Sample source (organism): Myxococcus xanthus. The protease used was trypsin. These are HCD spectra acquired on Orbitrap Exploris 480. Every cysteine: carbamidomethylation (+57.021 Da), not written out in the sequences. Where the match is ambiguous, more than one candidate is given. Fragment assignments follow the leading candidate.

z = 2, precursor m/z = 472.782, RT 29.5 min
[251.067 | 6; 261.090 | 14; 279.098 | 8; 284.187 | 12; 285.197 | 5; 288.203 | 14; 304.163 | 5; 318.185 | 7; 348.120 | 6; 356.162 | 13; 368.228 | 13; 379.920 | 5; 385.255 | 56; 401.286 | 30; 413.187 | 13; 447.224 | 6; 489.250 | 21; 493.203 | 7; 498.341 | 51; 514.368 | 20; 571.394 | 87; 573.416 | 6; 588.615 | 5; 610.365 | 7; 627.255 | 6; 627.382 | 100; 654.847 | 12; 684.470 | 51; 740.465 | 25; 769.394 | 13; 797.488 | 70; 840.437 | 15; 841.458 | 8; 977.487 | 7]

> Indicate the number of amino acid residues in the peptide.
Number of residues: 8.

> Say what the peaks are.
mz,ion
288.203,y2 +LR
385.255,y3 +P
498.341,y4 +L
627.382,y5 +E
740.465,y6 +I
797.488,y7 +G
318.185,b3 +FGI
447.224,b4 +E
368.228,y3-NH3

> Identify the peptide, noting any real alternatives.
FGIELPLR - 0.99

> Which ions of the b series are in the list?
b3 and b4.